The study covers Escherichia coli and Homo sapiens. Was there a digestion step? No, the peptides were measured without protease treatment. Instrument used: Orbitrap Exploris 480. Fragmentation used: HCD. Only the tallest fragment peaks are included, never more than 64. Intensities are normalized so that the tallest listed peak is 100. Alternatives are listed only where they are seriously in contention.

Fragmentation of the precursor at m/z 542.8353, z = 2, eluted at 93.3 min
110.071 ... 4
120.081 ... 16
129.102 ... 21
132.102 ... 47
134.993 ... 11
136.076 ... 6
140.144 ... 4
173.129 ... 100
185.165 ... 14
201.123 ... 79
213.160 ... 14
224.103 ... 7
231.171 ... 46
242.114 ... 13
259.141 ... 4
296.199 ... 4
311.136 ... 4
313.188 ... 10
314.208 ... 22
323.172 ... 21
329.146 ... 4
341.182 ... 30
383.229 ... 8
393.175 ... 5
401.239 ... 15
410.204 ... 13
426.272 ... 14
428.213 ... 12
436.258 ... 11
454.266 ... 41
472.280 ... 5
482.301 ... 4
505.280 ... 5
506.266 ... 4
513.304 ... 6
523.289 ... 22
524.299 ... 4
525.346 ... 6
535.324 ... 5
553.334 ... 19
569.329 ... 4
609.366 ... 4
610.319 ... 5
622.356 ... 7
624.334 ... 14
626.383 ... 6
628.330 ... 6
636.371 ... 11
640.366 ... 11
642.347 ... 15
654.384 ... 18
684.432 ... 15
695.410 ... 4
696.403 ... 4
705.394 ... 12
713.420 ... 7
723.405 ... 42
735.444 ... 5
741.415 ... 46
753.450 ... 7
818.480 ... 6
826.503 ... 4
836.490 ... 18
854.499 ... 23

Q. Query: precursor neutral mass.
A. 1083.656 Da. Working: subtract the proton mass 1.00728 from the m/z, then multiply by 2.

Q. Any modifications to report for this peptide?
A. The answer is no.

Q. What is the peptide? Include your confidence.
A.
1. SLLSPGSVLVL: 99%

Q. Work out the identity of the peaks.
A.
y1: 132.102
a2: 173.129
b2: 201.123
y2-H2O: 213.160
internal SPG-H2O: 224.103
y2: 231.171
internal SPG: 242.114
b3-H2O: 296.199
b3: 314.208
internal SPGS: 329.146
internal PGSV: 341.182
b4-H2O: 383.229
b4: 401.239
internal PGSVL: 454.266
internal PGSVLV: 553.334
b7-H2O: 624.334
b7: 642.347
y7: 684.432
a8: 713.420
b8-H2O: 723.405
b8: 741.415
y8-H2O: 753.450
a9: 826.503
b9-H2O: 836.490
b9: 854.499

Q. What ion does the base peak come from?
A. That's a2 at m/z 173.129, in other words the first 2 residues (SL), charge 1+, minus CO.